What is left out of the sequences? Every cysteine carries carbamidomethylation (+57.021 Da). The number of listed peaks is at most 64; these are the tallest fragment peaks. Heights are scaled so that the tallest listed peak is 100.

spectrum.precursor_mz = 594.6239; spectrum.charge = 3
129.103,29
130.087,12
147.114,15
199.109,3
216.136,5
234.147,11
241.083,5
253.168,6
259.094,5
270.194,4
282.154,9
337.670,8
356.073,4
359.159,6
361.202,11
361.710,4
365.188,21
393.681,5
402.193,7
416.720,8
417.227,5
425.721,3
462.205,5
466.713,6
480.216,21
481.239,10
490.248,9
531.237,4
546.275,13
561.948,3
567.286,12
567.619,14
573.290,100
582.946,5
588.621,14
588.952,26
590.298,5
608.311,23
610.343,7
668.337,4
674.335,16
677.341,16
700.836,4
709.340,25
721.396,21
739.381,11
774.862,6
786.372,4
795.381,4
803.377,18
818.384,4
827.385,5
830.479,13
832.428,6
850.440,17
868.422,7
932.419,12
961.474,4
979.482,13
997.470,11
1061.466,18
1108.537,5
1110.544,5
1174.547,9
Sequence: LRM(ox)EQEEELKDMSK (very high)
Chemical formula: C72H124N20O28S2 | Mass error: +9.2 ppm | Explained intensity: 84% | Backbone bonds with an ion: 12 of 13 | Protein match: Cilia- and flagella-associated protein 45 (CFAP45, Q9UL16) | Protein positions: 183-196
Assigned peaks:
129.103 y1-H2O
130.087 y1-NH3
147.114 y1
216.136 y2-H2O
234.147 y2
241.083 int(EE-H2O)
253.168 b2-NH3
259.094 int(EE)
270.194 b2
337.670 b5^2
361.202 y6^2
365.188 y3
393.681 b6-NH3^2
402.193 b6^2
416.720 y7-H2O^2
417.227 b3
425.721 y7^2
462.205 y4-H2O
466.713 b7^2
480.216 y4
481.239 y8-H2O^2
490.248 y8^2
531.237 b8^2
546.275 b4
573.290 p-CH4SO^3
588.621 p-H2O^3
588.952 p-NH3^3
590.298 y5-H2O
608.311 y5
674.335 b5
709.340 b11^2
721.396 y6
739.381 b6-CH4SO
774.862 b12^2
803.377 b6
818.384 b13^2
832.428 y7-H2O
850.440 y7
868.422 b7-CH4SO
932.419 b7
961.474 y8-H2O
979.482 y8
997.470 b8-CH4SO
1061.466 b8
1108.537 y9
1110.544 b9-CH4SO
1174.547 b9

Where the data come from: Taxon: Homo sapiens. Digest: trypsin. The technique used to fragment the peptides was HCD.